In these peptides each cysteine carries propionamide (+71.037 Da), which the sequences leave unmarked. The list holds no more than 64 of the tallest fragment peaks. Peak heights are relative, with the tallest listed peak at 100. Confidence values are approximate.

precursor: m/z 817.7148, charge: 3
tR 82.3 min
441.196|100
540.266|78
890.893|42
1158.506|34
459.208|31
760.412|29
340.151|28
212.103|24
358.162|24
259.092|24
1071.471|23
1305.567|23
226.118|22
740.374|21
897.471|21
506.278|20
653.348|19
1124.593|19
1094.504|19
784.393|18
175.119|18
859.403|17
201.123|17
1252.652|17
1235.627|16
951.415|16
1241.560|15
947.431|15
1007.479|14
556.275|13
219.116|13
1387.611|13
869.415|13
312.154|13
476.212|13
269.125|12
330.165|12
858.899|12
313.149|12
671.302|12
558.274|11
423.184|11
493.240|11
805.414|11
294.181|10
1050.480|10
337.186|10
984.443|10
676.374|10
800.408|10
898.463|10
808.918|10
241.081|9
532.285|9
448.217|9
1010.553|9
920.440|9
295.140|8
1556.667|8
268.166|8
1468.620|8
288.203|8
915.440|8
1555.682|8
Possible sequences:
1. (fo)-ETVTVLPGASYFSSDESFAM(ox)IR (confidence 0.90)
Modified residues: formylation on the N-terminus and oxidation on M20
Elemental formula: C108H163N25O38S
Mass error: -3.5 ppm
Explained intensity: 67%
Protein: Succinyl-CoA:3-ketoacid-coenzyme A transferase (OXCT1, A0A3Q1LIX4)
Location: 369-390
Organism: Bos taurus
Residues the ladder does not order: E1-T2, P7-A9, A19-M20
Explained peaks:
175.119  y1+
201.123  int TV
226.118  int PGA
241.081  b2-H2O+
259.092  b2+
268.166  int LPG
288.203  y2+
313.149  int PGAS
330.165  a3+
340.151  b3-H2O+
358.162  b3+
441.196  b4-H2O+
459.208  b4+
476.212  int PGASY
506.278  y4+
540.266  b5-H2O+
558.274  b5+
653.348  y5+
676.374  y6-CH4SO+
740.374  y6+
805.414  y7-CH4SO+
858.899  y16-CH4SO++
859.403  y16-CH4SO++ 13C
869.415  y7+
890.893  y16++
915.440  y17-CH4SO++
920.440  y8-CH4SO+
947.431  y17++
984.443  y8+
1007.479  y9-CH4SO+
1071.471  y9+
1094.504  y10-CH4SO+
1158.506  y10+
1305.567  y11+
1468.620  y12+
1555.682  y13+

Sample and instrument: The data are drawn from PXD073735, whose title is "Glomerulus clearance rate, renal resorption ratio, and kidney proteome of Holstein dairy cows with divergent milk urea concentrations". Material from Bos taurus was analysed. Recorded for this sample: strain: German Holstein; material: kidney cortex and medulla; medium: total mixed ration, 15% crude protein. Digestion protease: trypsin. Measurements were performed with Q Exactive HF as the instrument.